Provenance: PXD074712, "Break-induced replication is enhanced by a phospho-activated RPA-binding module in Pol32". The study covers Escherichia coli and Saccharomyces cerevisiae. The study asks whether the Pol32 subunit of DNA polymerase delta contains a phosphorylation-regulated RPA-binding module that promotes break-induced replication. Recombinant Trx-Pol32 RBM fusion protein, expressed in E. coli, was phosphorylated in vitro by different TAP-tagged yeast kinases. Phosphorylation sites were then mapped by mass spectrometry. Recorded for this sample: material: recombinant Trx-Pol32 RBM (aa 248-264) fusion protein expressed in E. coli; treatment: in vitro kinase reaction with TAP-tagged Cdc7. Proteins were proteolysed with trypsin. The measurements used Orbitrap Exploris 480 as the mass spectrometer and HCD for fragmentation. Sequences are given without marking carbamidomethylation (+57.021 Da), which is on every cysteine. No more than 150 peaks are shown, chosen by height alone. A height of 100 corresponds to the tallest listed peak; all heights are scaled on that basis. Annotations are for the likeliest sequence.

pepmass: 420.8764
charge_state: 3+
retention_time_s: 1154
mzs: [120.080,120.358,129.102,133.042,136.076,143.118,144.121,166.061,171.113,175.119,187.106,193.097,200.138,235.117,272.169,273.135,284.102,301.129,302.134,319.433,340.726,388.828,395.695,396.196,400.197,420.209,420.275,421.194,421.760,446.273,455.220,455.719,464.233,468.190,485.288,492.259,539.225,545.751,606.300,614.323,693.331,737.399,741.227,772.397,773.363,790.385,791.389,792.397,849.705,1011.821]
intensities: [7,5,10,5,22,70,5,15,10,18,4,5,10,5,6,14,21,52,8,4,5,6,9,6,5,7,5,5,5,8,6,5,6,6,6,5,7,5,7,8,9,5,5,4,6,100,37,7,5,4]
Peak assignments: 175.12 y1, 446.27 y4, 606.30 y5, 693.33 y6, 790.39 y7, 395.70 y7++, 464.23 y8++, 545.75 y9++, 171.11 b2, 773.36 y7-NH3, 455.22 y8-H2O++, 143.12 a2, 235.12 internal HP, 273.14 internal YH-CO, 301.13 internal YH, 400.20 internal VYH, 133.04 imm(C(cam)), 136.08 imm(Y), 144.12 a2 isotope, 302.13 internal YH isotope, 396.20 y7++ isotope, 455.72 y8-H2O++ isotope, 791.39 y7 isotope, 792.40 y7 2nd isotope
Suggested sequence: AVYHPSCSLAR (confident)
Formula: C54H85N17O16S | Theoretical neutral mass: 1259.6081 Da | Protein's organism: Escherichia coli